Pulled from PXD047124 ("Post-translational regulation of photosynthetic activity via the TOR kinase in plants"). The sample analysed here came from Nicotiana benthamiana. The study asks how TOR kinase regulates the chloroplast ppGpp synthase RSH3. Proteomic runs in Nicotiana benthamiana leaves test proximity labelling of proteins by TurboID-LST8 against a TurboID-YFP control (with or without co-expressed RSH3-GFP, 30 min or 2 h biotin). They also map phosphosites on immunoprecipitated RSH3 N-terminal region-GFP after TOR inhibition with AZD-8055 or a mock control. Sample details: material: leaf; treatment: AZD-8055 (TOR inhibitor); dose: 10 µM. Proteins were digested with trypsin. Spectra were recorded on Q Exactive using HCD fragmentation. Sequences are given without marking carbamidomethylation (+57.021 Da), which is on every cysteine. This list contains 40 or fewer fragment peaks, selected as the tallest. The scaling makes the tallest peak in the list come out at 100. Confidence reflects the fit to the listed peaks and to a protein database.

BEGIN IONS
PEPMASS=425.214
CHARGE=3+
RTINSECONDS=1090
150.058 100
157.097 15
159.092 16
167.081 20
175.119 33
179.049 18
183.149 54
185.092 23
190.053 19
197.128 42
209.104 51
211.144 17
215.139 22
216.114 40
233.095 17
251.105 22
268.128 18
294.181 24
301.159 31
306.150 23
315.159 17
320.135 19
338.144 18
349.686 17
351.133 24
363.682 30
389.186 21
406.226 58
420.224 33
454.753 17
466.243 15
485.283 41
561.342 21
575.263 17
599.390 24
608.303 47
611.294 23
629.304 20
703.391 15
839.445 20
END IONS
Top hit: HAEKYPIPSTM
Confidence: very strong, 99%
PTMs: none
Matched intensity: 37%
Bond coverage: 8 of 10
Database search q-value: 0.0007
Precursor neutral mass: 1272.620 Da
Identified fragments: y1 150.058, b2 209.104, y2-18 233.095, y2 251.105, b5-18^2+ 306.150, b5^2+ 315.159, b3-18 320.135, b3 338.144, b6^2+ 363.682, b7^2+ 420.224, b4 466.243, b5-18 611.294, b5 629.304, b7 839.445